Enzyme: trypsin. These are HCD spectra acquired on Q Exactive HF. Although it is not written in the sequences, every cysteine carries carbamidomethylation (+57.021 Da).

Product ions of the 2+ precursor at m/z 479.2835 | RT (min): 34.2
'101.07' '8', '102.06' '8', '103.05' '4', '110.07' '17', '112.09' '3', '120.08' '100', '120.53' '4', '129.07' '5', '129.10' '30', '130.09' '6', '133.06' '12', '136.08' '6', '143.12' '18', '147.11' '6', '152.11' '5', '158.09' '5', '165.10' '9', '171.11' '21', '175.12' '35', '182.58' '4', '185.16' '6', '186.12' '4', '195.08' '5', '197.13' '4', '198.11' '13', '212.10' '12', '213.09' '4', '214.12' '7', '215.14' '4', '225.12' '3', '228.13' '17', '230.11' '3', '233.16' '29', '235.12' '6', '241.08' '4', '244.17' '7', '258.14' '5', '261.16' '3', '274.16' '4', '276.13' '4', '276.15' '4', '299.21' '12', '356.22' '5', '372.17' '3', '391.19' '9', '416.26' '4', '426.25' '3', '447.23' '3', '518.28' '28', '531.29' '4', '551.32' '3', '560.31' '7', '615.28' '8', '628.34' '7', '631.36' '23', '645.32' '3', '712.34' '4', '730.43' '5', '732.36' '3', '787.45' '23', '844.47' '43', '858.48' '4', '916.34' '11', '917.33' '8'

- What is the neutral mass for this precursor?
  Applying (m/z − 1.00728) × 2 yields 956.552 Da.

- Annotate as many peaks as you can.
  147.11 y1; 276.15 y2; 518.28 y3; 631.36 y4; 730.43 y5; 787.45 y6; 844.47 y7; 171.11 b2; 228.13 b3; 129.10 y1-H2O; 130.09 y1-NH3; 258.14 y2-H2O; 143.12 a2; 214.12 int. GGV; 102.06 immonium E

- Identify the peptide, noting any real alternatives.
  LGGVIK(+114.03)EK, very likely

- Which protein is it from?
  Nucleolar protein 58 (Nop58, Q6DFW4), residues 94 to 101.

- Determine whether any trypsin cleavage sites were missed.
  Count: 0.